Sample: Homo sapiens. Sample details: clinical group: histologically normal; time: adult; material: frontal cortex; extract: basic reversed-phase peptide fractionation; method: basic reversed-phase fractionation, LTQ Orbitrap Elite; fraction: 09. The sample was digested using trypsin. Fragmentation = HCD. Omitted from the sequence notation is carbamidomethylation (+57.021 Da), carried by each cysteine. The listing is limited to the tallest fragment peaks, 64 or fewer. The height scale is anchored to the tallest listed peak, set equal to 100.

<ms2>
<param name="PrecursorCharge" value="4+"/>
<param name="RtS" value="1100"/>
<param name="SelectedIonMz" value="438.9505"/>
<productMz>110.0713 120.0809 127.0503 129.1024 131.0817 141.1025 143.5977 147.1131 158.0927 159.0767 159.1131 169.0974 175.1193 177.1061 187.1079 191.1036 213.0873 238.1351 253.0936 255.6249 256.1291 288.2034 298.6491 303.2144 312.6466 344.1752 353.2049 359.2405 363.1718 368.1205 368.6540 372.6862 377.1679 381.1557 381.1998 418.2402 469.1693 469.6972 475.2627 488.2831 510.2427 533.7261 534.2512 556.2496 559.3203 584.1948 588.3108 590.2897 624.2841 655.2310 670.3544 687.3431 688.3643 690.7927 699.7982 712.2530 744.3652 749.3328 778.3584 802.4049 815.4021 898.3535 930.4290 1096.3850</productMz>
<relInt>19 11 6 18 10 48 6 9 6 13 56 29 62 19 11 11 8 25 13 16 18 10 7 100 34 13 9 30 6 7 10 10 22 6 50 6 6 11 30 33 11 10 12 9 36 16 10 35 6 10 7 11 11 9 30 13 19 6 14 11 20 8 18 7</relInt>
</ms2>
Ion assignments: y1 at 175.1193, y2 at 303.2144, y3 at 418.2402, y4 at 475.2627, y4++ at 238.1351, y5 at 590.2897, y6 at 687.3431, y6++ at 344.1752, y7 at 744.3652, y7++ at 372.6862, y8 at 815.4021, y9 at 930.4290, y10++ at 534.2512, y13++ at 699.7982, y14++ at 749.3328, b2 at 169.0974, b3 at 256.1291, b9++ at 469.6972, b11++ at 533.7261, y1-NH3 at 158.0927, y2-NH3++ at 143.5977, y13-H2O++ at 690.7927, a2 at 141.1025, int. AS-CO at 131.0817, int. AS at 159.0767, int. SV-CO at 159.1131, int. SV at 187.1079, int. PD at 213.0873, int. N[+0.9840]H at 253.0936, int. N[+0.9840]HD at 368.1205, int. SEN[+0.9840]H at 469.1693, imm(H) at 110.0713
Interpretation: PASVSEN[+0.9840]HDAGPDGDKR
Assignment confidence: 0.99
Chemical formula: C70H109N23O30 | Explained intensity: 59% | Bond coverage: 13 of 16 | From protein: Band 4.1-like protein 1 (EPB41L1, Q9H4G0) | Position in protein: 439-455 | Taxon: Homo sapiens | Observed mass: 1751.773 Da | Order not shown by the fragments: P1-A2, S5-N7